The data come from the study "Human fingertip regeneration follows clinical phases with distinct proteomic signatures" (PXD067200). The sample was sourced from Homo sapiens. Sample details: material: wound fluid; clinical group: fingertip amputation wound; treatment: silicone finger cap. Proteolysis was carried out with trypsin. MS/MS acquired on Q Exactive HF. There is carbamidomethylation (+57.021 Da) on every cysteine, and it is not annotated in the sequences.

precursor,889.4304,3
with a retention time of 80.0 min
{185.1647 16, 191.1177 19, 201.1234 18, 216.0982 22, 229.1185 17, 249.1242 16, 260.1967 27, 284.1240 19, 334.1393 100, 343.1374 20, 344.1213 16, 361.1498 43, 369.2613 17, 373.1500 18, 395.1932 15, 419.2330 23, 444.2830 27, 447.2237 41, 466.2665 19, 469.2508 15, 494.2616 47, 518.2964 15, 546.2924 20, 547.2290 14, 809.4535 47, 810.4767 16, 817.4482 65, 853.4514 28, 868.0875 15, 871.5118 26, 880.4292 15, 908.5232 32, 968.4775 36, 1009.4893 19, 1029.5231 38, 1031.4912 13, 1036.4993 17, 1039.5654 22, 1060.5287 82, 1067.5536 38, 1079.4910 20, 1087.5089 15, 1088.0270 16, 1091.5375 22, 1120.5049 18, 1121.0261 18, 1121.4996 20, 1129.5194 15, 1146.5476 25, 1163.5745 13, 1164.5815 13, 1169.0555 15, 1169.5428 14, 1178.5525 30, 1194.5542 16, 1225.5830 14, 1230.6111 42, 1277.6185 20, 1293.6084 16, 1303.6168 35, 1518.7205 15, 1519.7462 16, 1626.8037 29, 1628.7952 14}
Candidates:
1. LVRPEVDVM[Oxidation]CTAFHDNEETFLK (prob. 25%)
2. LVRPEVDVMCTAFH[Oxidation]DNEETFLK (prob. 10%)
3. other (prob. 65%)
The site of the modification is ambiguous.
Observed mass: 2665.269 Da
Fragment matches (best match):
m/z 185.16: a2
m/z 260.20: y2
m/z 369.26: b3
m/z 809.45: b7
m/z 868.09: precursor-CH4SO+++
m/z 908.52: b8
m/z 1121.50: b19-H2O++